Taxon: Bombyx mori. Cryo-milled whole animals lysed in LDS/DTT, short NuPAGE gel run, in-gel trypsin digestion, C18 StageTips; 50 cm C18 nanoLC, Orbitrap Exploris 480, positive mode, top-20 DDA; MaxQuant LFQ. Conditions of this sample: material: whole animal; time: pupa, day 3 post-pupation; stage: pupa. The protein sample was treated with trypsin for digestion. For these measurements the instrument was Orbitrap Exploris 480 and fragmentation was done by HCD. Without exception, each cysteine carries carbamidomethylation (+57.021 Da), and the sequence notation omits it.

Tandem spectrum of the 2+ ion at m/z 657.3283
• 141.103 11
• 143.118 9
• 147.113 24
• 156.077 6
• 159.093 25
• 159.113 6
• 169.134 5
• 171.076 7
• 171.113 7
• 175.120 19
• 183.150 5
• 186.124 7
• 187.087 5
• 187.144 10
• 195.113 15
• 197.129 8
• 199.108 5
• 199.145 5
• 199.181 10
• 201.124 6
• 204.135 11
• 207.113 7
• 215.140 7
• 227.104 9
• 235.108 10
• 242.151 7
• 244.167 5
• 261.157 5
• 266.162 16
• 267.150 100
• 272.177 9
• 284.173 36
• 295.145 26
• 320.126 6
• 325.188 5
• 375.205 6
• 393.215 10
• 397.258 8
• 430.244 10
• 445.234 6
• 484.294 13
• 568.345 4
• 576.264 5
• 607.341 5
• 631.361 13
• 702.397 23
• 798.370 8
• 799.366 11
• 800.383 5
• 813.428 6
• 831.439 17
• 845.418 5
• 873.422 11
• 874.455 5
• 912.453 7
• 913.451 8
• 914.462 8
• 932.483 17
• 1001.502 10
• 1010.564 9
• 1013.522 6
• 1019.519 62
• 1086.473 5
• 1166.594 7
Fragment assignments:
mz,ion
147.11,y1
284.17,y2
397.26,y3
484.29,y4
631.36,y5
702.40,y6
831.44,y7
932.48,y8
1019.52,y9
1166.59,y10
295.15,b2
266.16,y2-H2O
813.43,y7-H2O
1001.50,y9-H2O
267.15,a2
201.12,int SL
207.11,int FS-CO
235.11,int FS
Proposed sequence: FFSTEAFSLHK
Chance of being right: 99%
Elemental formula: C63H88N14O17 | Calculated monoisotopic mass: 1312.6452 Da | Error: -2.4 ppm | Bonds covered: 10 of 10